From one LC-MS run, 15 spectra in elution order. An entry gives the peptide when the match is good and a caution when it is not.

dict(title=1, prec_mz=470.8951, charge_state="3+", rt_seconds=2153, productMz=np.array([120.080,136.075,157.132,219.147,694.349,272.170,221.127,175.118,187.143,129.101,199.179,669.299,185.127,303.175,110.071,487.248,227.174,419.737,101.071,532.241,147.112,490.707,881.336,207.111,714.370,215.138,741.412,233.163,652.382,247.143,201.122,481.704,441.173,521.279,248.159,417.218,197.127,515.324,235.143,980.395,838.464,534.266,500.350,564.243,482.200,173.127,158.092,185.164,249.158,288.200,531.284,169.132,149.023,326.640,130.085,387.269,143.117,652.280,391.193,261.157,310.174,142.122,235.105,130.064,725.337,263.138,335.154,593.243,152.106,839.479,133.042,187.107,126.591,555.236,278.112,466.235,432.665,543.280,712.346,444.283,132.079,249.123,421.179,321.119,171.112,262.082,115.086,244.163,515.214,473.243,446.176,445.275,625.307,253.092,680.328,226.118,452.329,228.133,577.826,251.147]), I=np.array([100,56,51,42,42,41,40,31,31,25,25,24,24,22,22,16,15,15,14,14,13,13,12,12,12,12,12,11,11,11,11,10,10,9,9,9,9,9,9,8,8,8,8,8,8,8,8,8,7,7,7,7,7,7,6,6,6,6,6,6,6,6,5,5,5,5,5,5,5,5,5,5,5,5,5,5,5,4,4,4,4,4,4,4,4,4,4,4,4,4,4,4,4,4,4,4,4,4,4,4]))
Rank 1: ALVFVDN[-17.0265]HDNQR
Match probability: 75%
Annotated peaks: 175.118 y1, 303.175 y2, 417.218 y3, 532.241 y4, 669.299 y5, 335.154 y5 2+, 881.336 y7, 441.173 y7 2+, 980.395 y8, 490.707 y8 2+, 564.243 y9 2+, 185.127 b2, 158.092 y1-NH3, 515.214 y4-NH3, 652.280 y5-NH3, 326.640 y5-NH3 2+, 432.665 y7-NH3 2+, 481.704 y8-H2O 2+, 482.200 y8-NH3 2+, 555.236 y9-H2O 2+, 725.337 b7-NH3, 157.132 a2, 101.071 Imm-Q, 110.071 Imm-H, 120.080 Imm-F

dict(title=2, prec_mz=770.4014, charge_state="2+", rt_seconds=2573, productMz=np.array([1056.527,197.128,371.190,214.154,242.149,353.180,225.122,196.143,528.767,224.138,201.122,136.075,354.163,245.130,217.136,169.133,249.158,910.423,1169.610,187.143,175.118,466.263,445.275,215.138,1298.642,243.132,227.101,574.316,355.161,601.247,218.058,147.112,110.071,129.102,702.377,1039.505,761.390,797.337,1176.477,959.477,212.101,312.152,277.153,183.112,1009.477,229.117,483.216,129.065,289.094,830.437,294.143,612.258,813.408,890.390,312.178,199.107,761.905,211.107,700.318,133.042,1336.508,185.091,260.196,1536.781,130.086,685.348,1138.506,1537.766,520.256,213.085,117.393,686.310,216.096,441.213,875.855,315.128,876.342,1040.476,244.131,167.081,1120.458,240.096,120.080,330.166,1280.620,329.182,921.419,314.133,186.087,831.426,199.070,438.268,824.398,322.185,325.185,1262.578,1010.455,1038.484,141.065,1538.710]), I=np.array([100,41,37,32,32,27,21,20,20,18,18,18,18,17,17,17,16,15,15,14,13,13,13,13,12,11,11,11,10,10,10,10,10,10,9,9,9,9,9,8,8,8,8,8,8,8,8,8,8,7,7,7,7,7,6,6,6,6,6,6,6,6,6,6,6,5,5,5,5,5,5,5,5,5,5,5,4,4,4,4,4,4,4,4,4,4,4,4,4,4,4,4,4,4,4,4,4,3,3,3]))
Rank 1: unidentified

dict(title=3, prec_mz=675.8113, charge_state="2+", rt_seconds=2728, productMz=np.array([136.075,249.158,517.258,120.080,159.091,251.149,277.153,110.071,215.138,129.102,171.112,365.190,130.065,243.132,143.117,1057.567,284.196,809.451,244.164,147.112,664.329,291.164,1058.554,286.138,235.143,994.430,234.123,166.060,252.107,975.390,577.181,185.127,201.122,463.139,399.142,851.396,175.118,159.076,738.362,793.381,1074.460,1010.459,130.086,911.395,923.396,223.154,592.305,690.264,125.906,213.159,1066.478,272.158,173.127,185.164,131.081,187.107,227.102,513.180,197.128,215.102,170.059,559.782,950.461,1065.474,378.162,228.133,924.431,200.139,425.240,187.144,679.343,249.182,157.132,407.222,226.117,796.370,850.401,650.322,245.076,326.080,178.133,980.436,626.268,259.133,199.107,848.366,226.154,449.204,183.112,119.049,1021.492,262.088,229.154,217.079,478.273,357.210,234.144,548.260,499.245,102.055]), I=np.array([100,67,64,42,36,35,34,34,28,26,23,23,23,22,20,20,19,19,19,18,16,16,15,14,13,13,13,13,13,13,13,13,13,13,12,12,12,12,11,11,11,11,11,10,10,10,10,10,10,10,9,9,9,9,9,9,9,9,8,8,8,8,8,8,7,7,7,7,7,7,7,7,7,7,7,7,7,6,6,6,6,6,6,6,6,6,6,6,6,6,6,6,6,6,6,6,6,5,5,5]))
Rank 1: IYVDAVINHM[+15.9949]C[+57.0215]
Match probability: 85%
Annotated peaks: 326.080 y2, 463.139 y3, 577.181 y4, 690.264 y5, 975.390 y8, 1074.460 y9, 277.153 b2, 399.142 y3-CH4SO, 513.180 y4-CH4SO, 626.268 y5-CH4SO, 796.370 y7-CH4SO, 911.395 y8-CH4SO, 1010.459 y9-CH4SO, 249.158 a2, 284.196 int. AVI, 286.138 int. VDA, 365.190 int. INH, 378.162 int. YVD, 110.071 Imm-H, 136.075 Imm-Y

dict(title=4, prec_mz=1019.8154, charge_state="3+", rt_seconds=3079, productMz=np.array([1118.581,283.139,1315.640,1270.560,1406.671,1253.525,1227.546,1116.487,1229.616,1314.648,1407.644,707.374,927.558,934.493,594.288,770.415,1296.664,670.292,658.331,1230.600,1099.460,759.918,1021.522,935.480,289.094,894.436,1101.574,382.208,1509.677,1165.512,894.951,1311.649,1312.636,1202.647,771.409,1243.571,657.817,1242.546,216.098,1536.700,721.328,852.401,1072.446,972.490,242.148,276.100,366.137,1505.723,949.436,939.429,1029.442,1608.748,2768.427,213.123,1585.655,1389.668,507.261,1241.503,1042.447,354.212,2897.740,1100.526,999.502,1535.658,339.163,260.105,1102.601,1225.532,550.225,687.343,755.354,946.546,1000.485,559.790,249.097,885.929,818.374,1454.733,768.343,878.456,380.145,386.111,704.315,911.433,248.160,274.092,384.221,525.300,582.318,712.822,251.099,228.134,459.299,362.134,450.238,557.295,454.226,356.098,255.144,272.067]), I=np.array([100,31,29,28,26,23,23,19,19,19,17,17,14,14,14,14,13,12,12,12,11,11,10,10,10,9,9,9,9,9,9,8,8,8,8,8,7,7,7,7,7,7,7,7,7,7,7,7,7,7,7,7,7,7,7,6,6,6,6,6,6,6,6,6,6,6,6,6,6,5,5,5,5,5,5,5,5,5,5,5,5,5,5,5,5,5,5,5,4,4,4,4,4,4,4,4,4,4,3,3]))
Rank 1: unknown

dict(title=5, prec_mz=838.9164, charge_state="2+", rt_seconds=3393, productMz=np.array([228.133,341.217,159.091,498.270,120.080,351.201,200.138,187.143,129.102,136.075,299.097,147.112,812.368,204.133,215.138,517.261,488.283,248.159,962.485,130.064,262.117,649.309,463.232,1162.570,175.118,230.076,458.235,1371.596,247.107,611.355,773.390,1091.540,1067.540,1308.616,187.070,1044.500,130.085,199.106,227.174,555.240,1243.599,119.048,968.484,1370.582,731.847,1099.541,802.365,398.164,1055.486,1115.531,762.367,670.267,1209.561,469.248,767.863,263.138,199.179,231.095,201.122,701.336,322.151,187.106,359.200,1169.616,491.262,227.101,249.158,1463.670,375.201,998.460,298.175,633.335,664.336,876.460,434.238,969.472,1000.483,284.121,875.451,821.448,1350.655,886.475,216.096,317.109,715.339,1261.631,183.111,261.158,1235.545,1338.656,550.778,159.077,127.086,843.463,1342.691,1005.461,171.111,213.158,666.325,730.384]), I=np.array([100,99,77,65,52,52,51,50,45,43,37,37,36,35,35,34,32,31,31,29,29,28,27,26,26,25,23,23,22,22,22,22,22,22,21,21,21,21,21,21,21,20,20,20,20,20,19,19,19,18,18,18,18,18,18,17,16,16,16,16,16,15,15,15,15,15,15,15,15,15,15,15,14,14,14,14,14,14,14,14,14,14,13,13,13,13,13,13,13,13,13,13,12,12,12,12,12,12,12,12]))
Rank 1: TLTFDHSLEAQWTK
Match probability: 99%
Annotated peaks: 147.112 y1, 248.159 y2, 434.238 y3, 633.335 y5, 762.367 y6, 875.451 y7, 962.485 y8, 1099.541 y9, 731.847 y12 2+, 215.138 b2, 715.339 b6, 802.365 b7, 458.235 b8 2+, 1044.500 b9, 1115.531 b10, 1243.599 b11, 129.102 y1-H2O, 130.085 y1-NH3, 298.175 b3-H2O, 187.143 a2, 120.080 Imm-F, 159.091 Imm-W, 876.460 y7 iso1

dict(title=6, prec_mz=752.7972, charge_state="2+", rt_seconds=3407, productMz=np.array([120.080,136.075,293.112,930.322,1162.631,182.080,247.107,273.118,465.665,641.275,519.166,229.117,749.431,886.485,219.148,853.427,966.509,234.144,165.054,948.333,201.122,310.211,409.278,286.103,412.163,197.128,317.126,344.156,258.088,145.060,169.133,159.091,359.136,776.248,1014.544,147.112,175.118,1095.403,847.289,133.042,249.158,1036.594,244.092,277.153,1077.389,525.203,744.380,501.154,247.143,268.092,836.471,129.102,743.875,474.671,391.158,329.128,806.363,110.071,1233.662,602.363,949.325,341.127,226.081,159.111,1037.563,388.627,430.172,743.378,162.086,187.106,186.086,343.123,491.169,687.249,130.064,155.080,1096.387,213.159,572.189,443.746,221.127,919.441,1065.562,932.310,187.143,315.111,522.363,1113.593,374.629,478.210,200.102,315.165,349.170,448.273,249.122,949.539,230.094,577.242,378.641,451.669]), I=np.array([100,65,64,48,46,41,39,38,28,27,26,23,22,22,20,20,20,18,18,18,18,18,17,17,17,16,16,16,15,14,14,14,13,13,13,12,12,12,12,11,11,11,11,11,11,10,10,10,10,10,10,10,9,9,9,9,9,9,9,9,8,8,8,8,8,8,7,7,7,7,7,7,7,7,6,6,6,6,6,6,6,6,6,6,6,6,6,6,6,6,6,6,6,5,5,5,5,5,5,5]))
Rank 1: C[+57.0215]PTC[+57.0215]PC[+57.0215]ATFVEY
Match probability: 99%
Annotated peaks: 182.080 y1, 258.088 b2, 359.136 b3, 519.166 b4, 776.248 b6, 847.289 b7, 948.333 b8, 1095.403 b9, 293.112 y2-H2O, 341.127 b3-H2O, 501.154 b4-H2O, 930.322 b8-H2O, 1077.389 b9-H2O, 133.042 a1, 230.094 a2, 491.169 a4, 329.128 int. PC[+57.0215]A, 430.172 int. PC[+57.0215]AT, 577.242 int. PC[+57.0215]ATF, 120.080 Imm-F, 136.075 Imm-Y

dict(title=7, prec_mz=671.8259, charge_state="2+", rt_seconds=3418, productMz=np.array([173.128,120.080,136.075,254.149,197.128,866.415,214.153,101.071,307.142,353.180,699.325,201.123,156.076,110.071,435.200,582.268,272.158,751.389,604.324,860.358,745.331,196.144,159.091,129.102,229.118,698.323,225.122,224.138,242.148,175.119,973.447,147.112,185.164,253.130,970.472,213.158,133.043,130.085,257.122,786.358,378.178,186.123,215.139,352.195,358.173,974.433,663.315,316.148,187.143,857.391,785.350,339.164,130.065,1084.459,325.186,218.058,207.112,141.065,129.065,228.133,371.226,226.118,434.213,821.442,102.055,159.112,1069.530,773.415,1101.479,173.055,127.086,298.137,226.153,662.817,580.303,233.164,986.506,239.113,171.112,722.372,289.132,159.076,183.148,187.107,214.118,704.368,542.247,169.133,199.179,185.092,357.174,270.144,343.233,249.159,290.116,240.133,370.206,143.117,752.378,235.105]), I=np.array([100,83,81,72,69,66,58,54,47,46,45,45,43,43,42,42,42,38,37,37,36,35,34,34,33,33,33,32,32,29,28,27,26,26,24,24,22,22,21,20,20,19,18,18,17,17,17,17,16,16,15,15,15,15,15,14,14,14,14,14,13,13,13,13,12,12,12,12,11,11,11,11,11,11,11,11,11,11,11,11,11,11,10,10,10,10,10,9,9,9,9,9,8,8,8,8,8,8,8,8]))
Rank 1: QLQLDYFGAC[+57.0215]K
Match probability: 99%
Annotated peaks: 147.112 y1, 307.142 y2, 378.178 y3, 435.200 y4, 582.268 y5, 745.331 y6, 860.358 y7, 973.447 y8, 242.148 b2, 370.206 b3, 129.102 y1-H2O, 130.085 y1-NH3, 289.132 y2-H2O, 290.116 y2-NH3, 542.247 y9-H2O 2+, 224.138 b2-H2O, 225.122 b2-NH3, 352.195 b3-H2O, 353.180 b3-NH3, 580.303 b5-H2O, 101.071 a1, 214.153 a2, 662.817 precursor-H2O 2+, 663.315 precursor-NH3 2+, 357.174 int. QLD, 120.080 Imm-F, 133.043 Imm-C(cam), 136.075 Imm-Y

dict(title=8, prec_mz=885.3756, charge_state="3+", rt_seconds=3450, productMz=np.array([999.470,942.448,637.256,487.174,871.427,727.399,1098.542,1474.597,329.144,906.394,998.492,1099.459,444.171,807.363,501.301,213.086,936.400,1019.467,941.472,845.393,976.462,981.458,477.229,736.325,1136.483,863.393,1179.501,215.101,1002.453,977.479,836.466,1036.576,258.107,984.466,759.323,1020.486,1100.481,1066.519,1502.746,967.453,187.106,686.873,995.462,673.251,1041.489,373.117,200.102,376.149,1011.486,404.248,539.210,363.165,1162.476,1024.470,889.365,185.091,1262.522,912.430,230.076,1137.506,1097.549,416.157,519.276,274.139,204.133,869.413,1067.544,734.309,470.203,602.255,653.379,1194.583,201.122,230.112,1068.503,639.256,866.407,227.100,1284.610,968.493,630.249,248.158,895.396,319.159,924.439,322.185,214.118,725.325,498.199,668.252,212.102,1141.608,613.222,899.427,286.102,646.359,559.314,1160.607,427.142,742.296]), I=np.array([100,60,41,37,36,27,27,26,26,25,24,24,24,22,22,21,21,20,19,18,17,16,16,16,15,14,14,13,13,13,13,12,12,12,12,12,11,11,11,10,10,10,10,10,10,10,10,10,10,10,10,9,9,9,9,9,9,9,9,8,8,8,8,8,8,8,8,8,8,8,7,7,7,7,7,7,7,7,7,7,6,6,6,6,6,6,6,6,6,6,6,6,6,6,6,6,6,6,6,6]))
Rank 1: KGERDGDFIC[+57.0215]PDYYEAVC[+57.0215]GTDGK selected as M+2
Match probability: 90%
Annotated peaks: 204.133 y2, 319.159 y3, 477.229 y5, 637.256 y6, 736.325 y7, 807.363 y8, 936.400 y9, 1099.459 y10, 1262.522 y11, 1474.597 y13, 187.106 y2-NH3, 230.112 y5-H2O 2+

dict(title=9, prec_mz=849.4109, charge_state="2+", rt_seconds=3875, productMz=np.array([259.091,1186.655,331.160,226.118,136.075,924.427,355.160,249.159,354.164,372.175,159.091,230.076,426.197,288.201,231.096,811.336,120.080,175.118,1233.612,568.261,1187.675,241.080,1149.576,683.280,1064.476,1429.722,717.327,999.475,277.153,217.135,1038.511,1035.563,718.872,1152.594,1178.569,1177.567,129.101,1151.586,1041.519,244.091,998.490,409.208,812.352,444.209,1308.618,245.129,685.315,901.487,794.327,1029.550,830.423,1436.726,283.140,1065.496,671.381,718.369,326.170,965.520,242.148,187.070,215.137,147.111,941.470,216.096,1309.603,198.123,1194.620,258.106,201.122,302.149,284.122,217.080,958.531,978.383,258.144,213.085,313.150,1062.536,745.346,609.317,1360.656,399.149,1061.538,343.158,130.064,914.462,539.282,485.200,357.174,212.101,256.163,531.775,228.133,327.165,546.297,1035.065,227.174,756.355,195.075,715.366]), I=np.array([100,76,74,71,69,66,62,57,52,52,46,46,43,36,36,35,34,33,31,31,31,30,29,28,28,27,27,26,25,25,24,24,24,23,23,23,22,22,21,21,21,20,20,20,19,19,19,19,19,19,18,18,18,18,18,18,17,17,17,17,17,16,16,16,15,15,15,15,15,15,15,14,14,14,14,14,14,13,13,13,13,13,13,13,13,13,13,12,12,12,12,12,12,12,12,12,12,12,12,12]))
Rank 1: EELMLRLQ[+0.9840]DYEEK selected as M+1
Match probability: 65%
Next best: EELMLRLQDYEEK selected as M+2 (prob. 20%)
Annotated peaks, assuming the first: 147.111 y1, 568.261 y4, 683.280 y5, 1194.620 y9, 259.091 b2, 372.175 b3, 129.101 y1-H2O, 258.144 y2-H2O, 794.327 y6-H2O, 1064.476 y8-NH3, 1177.567 y9-NH3, 1308.618 y10-NH3, 241.080 b2-H2O, 354.164 b3-H2O, 485.200 b4-H2O, 231.096 a2, 136.075 Imm-Y, 1178.569 y9-NH3 iso1

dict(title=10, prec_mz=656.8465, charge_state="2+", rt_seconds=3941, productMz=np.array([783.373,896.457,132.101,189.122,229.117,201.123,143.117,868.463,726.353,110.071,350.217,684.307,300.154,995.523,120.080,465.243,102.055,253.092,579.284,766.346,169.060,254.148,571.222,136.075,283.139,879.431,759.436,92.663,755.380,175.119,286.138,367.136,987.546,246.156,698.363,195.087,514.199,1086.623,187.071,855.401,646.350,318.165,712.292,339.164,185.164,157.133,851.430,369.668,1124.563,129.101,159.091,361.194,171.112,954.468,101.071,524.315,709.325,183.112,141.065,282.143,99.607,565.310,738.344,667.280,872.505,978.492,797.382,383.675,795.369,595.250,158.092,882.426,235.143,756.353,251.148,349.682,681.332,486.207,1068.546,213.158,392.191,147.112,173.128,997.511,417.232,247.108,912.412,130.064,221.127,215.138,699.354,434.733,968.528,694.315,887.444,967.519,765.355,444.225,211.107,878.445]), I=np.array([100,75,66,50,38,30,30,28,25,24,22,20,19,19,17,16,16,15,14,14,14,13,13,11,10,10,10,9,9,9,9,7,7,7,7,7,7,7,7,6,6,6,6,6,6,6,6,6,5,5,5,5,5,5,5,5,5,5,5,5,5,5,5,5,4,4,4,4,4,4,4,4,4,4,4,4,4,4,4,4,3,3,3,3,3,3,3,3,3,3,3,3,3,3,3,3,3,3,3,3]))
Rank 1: VIHDNFGIVEGL
Match probability: 99%
Annotated peaks: 132.101 y1, 189.122 y2, 318.165 y3, 417.232 y4, 213.158 b2, 350.217 b3, 465.243 b4, 579.284 b5, 726.353 b6, 783.373 b7, 392.191 b7 2+, 896.457 b8, 995.523 b9, 1124.563 b10, 171.112 y2-H2O, 300.154 y3-H2O, 709.325 b6-NH3, 766.346 b7-NH3, 383.675 b7-NH3 2+, 878.445 b8-H2O, 879.431 b8-NH3, 978.492 b9-NH3, 185.164 a2, 698.363 a6, 755.380 a7, 868.463 a8, 169.060 int. EG-H2O, 187.071 int. EG, 201.123 int. VE-CO, 211.107 int. VE-H2O, 229.117 int. VE, 251.148 int. IH, 253.092 int. HD, 286.138 int. VEG, 367.136 int. HDN, 514.199 int. HDNF, 102.055 Imm-E, 110.071 Imm-H, 120.080 Imm-F

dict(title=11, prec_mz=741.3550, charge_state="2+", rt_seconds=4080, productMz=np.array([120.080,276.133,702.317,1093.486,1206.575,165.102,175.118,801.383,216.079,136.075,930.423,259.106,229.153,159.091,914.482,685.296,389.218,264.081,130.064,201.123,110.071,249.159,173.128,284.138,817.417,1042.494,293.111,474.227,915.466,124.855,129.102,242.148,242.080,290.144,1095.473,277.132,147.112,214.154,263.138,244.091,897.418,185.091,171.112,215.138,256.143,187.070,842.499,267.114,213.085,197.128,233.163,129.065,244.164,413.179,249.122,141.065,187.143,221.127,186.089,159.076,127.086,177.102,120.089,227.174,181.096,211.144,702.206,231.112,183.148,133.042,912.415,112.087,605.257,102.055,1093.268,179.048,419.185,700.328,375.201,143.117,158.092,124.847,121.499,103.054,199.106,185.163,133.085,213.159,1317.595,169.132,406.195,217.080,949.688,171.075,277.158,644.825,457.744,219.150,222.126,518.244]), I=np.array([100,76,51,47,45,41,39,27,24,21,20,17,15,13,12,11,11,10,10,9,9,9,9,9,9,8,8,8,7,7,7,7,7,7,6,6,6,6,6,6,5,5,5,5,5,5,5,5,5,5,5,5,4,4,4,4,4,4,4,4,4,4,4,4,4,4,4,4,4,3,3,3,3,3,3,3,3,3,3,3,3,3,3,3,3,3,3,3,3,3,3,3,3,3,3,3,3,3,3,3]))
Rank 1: FQIYEVPWEDR
Match probability: 99%
Annotated peaks: 175.118 y1, 290.144 y2, 419.185 y3, 605.257 y4, 702.317 y5, 801.383 y6, 930.423 y7, 1093.486 y8, 1206.575 y9, 276.133 b2, 389.218 b3, 158.092 y1-NH3, 685.296 y5-NH3, 912.415 y7-H2O, 1317.595 y10-NH3, 259.106 b2-NH3, 169.132 int. VP-CO, 197.128 int. VP, 214.154 int. QI-CO, 242.148 int. QI, 256.143 int. PW-CO, 284.138 int. PW, 293.111 int. YE, 406.195 int. IYE, 413.179 int. PWE, 102.055 Imm-E, 112.087 Imm-R-NH3, 120.080 Imm-F, 136.075 Imm-Y, 159.091 Imm-W

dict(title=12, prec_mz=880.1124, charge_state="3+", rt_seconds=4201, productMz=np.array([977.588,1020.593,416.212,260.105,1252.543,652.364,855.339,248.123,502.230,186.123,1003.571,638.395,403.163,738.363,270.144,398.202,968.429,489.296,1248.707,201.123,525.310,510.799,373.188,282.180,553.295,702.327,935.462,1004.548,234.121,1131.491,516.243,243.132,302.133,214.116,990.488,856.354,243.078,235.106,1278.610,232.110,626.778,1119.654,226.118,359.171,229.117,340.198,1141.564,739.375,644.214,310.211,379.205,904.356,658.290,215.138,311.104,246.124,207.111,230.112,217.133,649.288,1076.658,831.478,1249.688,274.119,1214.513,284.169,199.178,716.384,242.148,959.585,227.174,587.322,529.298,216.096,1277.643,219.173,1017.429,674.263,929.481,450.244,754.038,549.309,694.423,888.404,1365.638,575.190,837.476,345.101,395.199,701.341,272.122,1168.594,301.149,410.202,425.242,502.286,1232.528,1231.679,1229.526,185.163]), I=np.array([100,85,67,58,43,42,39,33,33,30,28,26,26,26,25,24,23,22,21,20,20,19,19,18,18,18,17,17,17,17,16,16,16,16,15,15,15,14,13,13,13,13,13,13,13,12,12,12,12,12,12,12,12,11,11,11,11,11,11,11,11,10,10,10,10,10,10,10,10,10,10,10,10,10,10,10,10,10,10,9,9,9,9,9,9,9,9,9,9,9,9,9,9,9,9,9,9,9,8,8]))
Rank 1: VC[+57.0215]LEITEDGGDSIEVPGARILQ[+0.9840]HK selected as M+1
Match probability: 70%
Annotated peaks: 284.169 y2, 207.111 y3 2+, 1020.593 y9, 510.799 y9 2+, 1119.654 y10, 1248.707 y11, 260.105 b2, 373.188 b3, 502.230 b4, 395.199 y3-H2O, 1003.571 y9-NH3, 502.286 y9-NH3 2+, 1231.679 y11-NH3, 232.110 a2

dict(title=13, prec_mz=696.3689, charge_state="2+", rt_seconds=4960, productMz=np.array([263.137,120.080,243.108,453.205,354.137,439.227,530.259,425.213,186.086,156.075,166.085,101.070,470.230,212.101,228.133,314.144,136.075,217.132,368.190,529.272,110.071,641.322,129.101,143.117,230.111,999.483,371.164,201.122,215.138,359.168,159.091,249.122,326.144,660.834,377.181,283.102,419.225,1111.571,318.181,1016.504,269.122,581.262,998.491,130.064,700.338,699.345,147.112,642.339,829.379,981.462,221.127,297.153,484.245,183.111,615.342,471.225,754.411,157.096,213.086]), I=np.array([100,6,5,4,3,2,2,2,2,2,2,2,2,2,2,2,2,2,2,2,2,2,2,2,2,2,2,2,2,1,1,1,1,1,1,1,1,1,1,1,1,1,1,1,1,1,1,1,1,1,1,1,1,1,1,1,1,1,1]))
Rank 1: GANAGVQTFLGIPF
Match probability: 99%
Annotated peaks: 166.085 y1, 263.137 y2, 243.108 b3, 314.144 b4, 371.164 b5, 470.230 b6, 699.345 b8, 1016.504 b11, 354.137 b5-NH3, 453.205 b6-NH3, 581.262 b7-NH3, 829.379 b9-NH3, 998.491 b11-H2O, 999.483 b11-NH3, 1111.571 b12-H2O, 101.070 a2, 129.101 int. GV-CO, 157.096 int. GV, 186.086 int. AN, 212.101 int. QT-H2O, 221.127 int. TF-CO, 228.133 int. VQ, 230.111 int. QT, 249.122 int. TF, 318.181 int. FLG, 359.168 int. QTF-H2O, 377.181 int. QTF, 419.225 int. TFLG, 120.080 Imm-F

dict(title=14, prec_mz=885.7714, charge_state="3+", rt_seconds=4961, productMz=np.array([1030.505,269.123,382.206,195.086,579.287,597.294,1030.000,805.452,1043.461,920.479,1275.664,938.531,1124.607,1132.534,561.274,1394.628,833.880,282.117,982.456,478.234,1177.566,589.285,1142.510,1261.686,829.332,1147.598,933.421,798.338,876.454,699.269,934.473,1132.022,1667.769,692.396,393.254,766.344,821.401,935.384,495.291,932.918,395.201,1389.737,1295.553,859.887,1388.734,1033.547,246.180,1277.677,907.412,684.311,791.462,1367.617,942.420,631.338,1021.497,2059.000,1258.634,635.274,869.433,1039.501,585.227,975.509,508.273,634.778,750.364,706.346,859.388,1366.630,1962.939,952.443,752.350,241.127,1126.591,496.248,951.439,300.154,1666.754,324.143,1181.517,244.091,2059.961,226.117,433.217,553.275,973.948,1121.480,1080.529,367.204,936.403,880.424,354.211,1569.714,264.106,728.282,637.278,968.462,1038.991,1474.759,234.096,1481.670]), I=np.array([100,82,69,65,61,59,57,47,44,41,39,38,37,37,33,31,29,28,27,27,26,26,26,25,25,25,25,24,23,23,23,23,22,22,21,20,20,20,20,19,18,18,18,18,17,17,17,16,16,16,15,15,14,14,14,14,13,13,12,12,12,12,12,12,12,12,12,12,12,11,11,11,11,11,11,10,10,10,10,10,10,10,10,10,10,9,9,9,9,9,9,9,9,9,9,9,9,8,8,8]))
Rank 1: HGSLTTPPC[+57.0215]TENVHWFVLADFVK
Match probability: 99%
Annotated peaks: 246.180 y2, 393.254 y3, 508.273 y4, 692.396 y6, 791.462 y7, 938.531 y8, 1124.607 y9, 1261.686 y10, 631.338 y10 2+, 1474.759 y12, 2059.000 y17, 1030.000 y17 2+, 1080.529 y18 2+, 195.086 b2, 282.117 b3, 395.201 b4, 496.248 b5, 597.294 b6, 951.439 b9, 1181.517 b11, 1295.553 b12, 1394.628 b13, 766.344 b14 2+, 859.388 b15 2+, 932.918 b16 2+, 982.456 b17 2+, 1038.991 b18 2+, 1132.022 b20 2+, 1021.497 y17-NH3 2+, 264.106 b3-H2O, 478.234 b5-H2O, 579.287 b6-H2O, 933.421 b9-H2O, 973.948 b17-NH3 2+, 2059.961 b18-NH3, 367.204 a4, 1366.630 a13, 244.091 int. EN, 300.154 int. TTP, 324.143 int. HW, 433.217 int. WFV, 585.227 int. PPC[+57.0215]TE, 699.269 int. PPC[+57.0215]TEN, 859.887 b15 2+ iso1, 952.443 b9 iso1, 1030.505 y17 2+ iso1, 1039.501 b18 2+ iso1

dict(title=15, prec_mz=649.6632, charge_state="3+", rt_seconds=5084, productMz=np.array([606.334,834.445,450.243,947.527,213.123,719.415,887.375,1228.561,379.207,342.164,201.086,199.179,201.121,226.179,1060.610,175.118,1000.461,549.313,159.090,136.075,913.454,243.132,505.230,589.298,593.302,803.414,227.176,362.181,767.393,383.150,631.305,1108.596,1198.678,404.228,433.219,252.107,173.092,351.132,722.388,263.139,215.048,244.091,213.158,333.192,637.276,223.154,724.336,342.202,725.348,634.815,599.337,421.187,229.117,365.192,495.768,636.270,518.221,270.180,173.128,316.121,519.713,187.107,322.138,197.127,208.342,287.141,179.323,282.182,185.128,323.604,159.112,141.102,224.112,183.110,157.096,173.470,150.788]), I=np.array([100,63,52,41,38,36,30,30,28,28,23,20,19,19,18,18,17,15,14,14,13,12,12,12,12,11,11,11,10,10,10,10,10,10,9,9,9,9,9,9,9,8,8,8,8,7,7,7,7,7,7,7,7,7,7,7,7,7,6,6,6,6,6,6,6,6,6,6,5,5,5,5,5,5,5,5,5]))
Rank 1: [+27.9949]-IAEYMNHLIDIGVAGFR
Match probability: 85%
Annotated peaks: 175.118 y1, 379.207 y3, 450.243 y4, 549.313 y5, 606.334 y6, 719.415 y7, 834.445 y8, 947.527 y9, 1060.610 y10, 599.337 y11 2+, 803.414 y14 2+, 213.123 b2, 342.164 b3, 505.230 b4, 636.270 b5, 887.375 b7, 1000.461 b8, 1228.561 b10, 362.181 y3-NH3, 433.219 y4-NH3, 589.298 y6-NH3, 185.128 a2, 157.096 int. GV, 173.092 int. AE-CO, 199.179 int. LI-CO, 201.086 int. AE, 201.121 int. ID-CO, 224.112 int. NH-CO, 227.176 int. LI, 229.117 int. ID, 252.107 int. NH, 270.180 int. IGV, 342.202 int. LID, 365.192 int. NHL, 383.150 int. MNH, 136.075 Imm-Y

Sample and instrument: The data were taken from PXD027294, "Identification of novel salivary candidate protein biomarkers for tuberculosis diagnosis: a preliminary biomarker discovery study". The biological source of the sample is Homo sapiens. Recorded for this sample: material: saliva. The protease here was trypsin. Run on Q Exactive, fragmented with HCD.